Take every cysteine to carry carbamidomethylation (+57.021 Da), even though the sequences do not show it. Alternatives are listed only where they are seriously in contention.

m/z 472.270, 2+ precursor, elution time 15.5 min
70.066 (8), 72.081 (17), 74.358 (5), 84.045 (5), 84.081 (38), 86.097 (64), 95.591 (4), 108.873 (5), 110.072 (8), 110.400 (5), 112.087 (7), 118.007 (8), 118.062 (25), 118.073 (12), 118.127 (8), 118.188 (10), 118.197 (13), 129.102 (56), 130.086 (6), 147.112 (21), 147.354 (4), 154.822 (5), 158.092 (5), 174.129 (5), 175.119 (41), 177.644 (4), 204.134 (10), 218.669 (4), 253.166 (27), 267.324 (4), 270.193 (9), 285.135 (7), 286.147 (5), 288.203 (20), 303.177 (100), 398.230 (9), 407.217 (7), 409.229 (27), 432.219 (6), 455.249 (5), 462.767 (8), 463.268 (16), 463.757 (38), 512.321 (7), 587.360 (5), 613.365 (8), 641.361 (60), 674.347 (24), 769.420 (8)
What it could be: {"IRLEEQR": "highly likely, 90%"}
Modified residues: none
Calculated monoisotopic mass: 942.5247 Da
Explained intensity: 54%
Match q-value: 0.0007
From protein: Uncharacterized protein (PSYICH_LOCUS8518, A0A9P0GG61)
Protein's organism: Psylliodes chrysocephalus
Observed mass: 942.525 Da
Order not shown by the fragments: I1-R2, L3-E4
Peak annotations:
mz,ion
175.119,y(1)
303.177,y(2)
432.219,y(3)
674.347,y(5)
270.193,b(2)
512.321,b(4)
641.361,b(5)
769.420,b(6)
158.092,y(1)-NH3
286.147,y(2)-NH3
407.217,y(6)-NH3++
253.166,b(2)-NH3
613.365,a(5)
463.268,precursor-H2O++
463.757,precursor-NH3++
84.045,immonium E-H2O
86.097,immonium L/I
112.087,immonium R-NH3

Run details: The material is from Psylliodes chrysocephalus. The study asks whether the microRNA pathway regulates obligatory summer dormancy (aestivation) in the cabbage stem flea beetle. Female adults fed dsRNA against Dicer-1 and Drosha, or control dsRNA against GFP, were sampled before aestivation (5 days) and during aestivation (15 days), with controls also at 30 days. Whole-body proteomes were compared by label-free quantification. Sample details: material: whole body, adult females (pool of 4). Peptides were produced with trypsin as the protease. Note that the data were acquired on Q Exactive with HCD fragmentation.